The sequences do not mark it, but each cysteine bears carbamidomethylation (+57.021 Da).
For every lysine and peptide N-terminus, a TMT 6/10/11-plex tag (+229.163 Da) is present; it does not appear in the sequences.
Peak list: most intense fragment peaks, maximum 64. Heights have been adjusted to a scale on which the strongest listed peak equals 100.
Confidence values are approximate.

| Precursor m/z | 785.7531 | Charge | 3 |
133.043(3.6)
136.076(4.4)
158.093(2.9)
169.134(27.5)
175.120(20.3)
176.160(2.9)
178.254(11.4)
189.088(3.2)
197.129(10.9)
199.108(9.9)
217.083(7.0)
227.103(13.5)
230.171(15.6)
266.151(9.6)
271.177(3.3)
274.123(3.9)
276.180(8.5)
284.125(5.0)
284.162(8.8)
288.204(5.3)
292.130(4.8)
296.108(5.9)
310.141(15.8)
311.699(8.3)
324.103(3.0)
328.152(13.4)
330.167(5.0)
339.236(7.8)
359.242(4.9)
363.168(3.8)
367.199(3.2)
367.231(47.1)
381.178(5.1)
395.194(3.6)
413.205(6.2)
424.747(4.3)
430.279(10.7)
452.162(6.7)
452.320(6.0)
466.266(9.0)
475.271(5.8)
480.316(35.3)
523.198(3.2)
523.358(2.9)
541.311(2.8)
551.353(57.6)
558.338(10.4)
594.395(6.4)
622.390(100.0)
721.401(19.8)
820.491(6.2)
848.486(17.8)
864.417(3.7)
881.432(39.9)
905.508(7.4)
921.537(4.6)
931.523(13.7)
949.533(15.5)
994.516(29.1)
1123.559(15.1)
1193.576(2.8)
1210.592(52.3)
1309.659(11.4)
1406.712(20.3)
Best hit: HIAAPETPVSELCYQAALR
Estimated probability: 0.99
Modified residues: only the fixed ones | Theoretical neutral mass: 2354.2256 Da | Precursor mass error: +5.1 ppm | Share of listed intensity explained: 95% | Backbone bonds with an ion: 17 of 18 | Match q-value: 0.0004 | Organism: Desulfitobacterium hafniense | Neutral mass: 2354.237 Da | Order not fixed by the main ion series: P5-E6
Fragment annotation: b4 at 622.390 | b3 at 551.353 | y10 at 1210.592 | b1 at 367.231 | y7 at 881.432 | b2 at 480.316 | y8 at 994.516 | internal PV-CO at 169.134 | y1 at 175.120 | y12 at 1406.712 | y6 at 721.401 | b6 at 848.486 | internal PET-H2O at 310.141 | tag ion at 230.171 | b7 at 949.533 | y9 at 1123.559 | b7-H2O at 931.523 | internal PE at 227.103 | internal PET at 328.152 | y11 at 1309.659 | internal PV at 197.129 | y4 at 430.279 | y5 at 558.338 | internal TP at 199.108 | internal PVS-H2O at 266.151 | b7-H2O^2 at 466.266 | internal PVS at 284.162 | b3^2 at 276.180 | b4^2 at 311.699 | a1 at 339.236 | internal SE at 217.083 | internal CYQ at 452.162 | a4 at 594.395 | a6 at 820.491 | internal PVSE at 413.205 | a2 at 452.320 | internal CY-CO at 296.108 | b7^2 at 475.271 | y2 at 288.204 | internal SEL at 330.167 | y3 at 359.242 | internal YQ at 292.130 | a7 at 921.537 | immonium Y at 136.076 | b6^2 at 424.747 | internal LC at 274.123 | internal YQA at 363.168 | immonium C(cam) at 133.043 | y2-NH3 at 271.177 | internal CYQA at 523.198 | internal SE-CO at 189.088 | internal CY at 324.103 | a3 at 523.358 | y1-NH3 at 158.093 | y5-NH3 at 541.311 | y10-NH3 at 1193.576

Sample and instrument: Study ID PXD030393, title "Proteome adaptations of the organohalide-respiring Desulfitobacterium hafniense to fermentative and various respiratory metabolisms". Source organism: Desulfitobacterium hafniense DCB-2. Conditions of this sample: strain: DCB-2; material: cells; extract: OFF-Gel peptide fraction; fraction: 04. Proteolysis was carried out with trypsin. Recorded with HCD fragmentation (instrument: Orbitrap Fusion Lumos).